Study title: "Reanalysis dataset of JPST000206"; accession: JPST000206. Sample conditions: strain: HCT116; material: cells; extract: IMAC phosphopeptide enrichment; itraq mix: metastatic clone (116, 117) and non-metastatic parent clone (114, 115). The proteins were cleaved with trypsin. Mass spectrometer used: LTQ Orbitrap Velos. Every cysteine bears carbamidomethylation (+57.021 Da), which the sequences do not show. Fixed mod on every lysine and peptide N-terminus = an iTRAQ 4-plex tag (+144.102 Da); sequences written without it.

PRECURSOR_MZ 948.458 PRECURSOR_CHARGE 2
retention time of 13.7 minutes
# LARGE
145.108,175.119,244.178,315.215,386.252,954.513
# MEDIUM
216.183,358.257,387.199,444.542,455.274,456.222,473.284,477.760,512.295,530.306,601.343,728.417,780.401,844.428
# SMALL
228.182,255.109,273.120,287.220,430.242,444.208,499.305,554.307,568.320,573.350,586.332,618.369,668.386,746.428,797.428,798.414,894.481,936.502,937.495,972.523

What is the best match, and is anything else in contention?
VAASGAQDPEKS(ph)PDR 99%

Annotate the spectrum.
[(145.108, "whole tag"), (175.119, "y1"), (216.183, "a1"), (244.178, "b1"), (273.120, "y2-NH3"), (287.220, "a2"), (315.215, "b2"), (358.257, "a3"), (386.252, "b3"), (387.199, "y3"), (455.274, "b4-H2O"), (456.222, "y4-H3PO4"), (473.284, "b4"), (477.760, "y7-H3PO4 2+"), (499.305, "int PEK"), (512.295, "b5-H2O"), (530.306, "b5"), (573.350, "a6"), (601.343, "b6"), (728.417, "y5-H3PO4"), (844.428, "b8"), (954.513, "y7-H3PO4")]

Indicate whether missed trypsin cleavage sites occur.
Yes: after K11 (1 in all).

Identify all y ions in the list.
y1 and y3.

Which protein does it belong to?
Centrosome and spindle pole-associated protein 1 (CSPP1, Q1MSJ5), residues 448 to 462.